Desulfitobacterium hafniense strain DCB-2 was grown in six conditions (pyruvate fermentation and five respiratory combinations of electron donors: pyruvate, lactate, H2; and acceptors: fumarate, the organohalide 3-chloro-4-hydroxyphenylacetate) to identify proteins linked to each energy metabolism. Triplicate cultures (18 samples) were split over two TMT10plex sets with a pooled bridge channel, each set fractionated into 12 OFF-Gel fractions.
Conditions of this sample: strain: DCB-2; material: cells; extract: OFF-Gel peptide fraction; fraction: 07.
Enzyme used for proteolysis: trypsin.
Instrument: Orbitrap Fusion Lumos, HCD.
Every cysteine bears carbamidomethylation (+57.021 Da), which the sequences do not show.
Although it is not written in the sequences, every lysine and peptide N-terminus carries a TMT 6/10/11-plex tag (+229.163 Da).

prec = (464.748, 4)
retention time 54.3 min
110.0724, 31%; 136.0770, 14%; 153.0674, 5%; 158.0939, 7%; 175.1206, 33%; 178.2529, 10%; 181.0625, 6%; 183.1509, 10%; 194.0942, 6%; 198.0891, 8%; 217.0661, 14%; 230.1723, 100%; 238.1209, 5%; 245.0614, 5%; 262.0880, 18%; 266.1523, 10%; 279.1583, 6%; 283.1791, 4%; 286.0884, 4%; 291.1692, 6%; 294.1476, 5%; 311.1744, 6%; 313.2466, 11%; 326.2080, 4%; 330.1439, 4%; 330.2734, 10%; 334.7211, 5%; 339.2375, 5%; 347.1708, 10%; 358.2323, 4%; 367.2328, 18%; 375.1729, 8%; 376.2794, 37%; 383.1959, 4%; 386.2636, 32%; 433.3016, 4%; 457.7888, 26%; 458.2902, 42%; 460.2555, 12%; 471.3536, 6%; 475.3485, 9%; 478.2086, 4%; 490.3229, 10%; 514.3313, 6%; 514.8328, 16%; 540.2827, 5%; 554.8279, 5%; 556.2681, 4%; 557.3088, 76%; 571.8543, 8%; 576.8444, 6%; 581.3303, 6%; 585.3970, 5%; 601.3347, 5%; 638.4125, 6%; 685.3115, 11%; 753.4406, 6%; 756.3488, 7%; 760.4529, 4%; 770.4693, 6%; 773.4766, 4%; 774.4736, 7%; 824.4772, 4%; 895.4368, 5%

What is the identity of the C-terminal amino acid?
The residue is lysine (K).

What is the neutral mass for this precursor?
Neutral mass = 4 × (m/z − 1.00728) = 1854.963 Da.

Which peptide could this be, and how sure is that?
HVDCPGHADYVK 0.99

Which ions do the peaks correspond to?
Imm-H: 110.0724
Imm-Y: 136.0770
tag ion: 230.1723
b3(2+): 291.1692
a1: 339.2375
b1: 367.2328
y1: 376.2794
y2: 475.3485
b3: 581.3303
y3: 638.4125
y4: 753.4406
y5: 824.4772
b6: 895.4368

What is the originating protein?
Elongation factor Tu (tuf, B8G1W4), residues 79 to 90.